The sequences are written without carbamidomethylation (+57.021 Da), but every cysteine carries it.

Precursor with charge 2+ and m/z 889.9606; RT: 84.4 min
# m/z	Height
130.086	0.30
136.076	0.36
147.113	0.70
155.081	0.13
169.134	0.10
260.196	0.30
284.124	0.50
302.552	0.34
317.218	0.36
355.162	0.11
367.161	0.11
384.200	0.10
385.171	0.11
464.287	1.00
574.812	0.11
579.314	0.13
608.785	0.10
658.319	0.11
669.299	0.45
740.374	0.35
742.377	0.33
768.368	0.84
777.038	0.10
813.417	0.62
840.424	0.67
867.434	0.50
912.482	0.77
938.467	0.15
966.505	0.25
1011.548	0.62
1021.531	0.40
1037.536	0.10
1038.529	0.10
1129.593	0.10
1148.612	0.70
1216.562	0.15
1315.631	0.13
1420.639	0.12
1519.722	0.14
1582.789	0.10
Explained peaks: 147.11 [y(1) +K], 260.20 [y(2) +I], 317.22 [y(3) +G], 464.29 [y(4) +F], 579.31 [y(5) +D], 742.38 [y(6) +Y], 813.42 [y(7) +A], 912.48 [y(8) +V], 1011.55 [y(9) +V], 1148.61 [y(10) +H], 574.81 [y(10)²⁺], 1582.79 [y(14)], 840.42 [y(15)²⁺ +P], 768.37 [b(7)], 867.43 [b(8) +V], 966.51 [b(9) +V], 1037.54 [b(10) +A], 1315.63 [b(12) +YD], 658.32 [b(12)²⁺], 1519.72 [b(14) +FG], 130.09 [y(1)-NH3], 169.13 [a(2)], 740.37 [a(7)], 155.08 [internal-PG], 284.12 [internal-PGE], 384.20 [internal-FHV], 385.17 [internal-PGET], 669.30 [internal-PGETFH], 136.08 [Y immonium]
Proposed sequence: VPGETFHVVAYDFGIK
Certainty: firm, 99%
Modifications: none | Elemental formula: C85H123N19O23 | Calculated monoisotopic mass: 1777.9039 Da | Mass error: +1.5 ppm | Intensity explained: 86% | Protein match: Carbamoyl phosphate synthase small chain, chloroplastic (KK1_008593, A0A151TQT1) | Position in protein: 230-245 | Order not shown by the fragments: G3-F6

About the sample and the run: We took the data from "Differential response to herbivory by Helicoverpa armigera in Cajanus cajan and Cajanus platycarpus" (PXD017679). Species sampled: Cajanus cajan. Protease used: trypsin. Measurements were performed with Q Exactive HF as the instrument.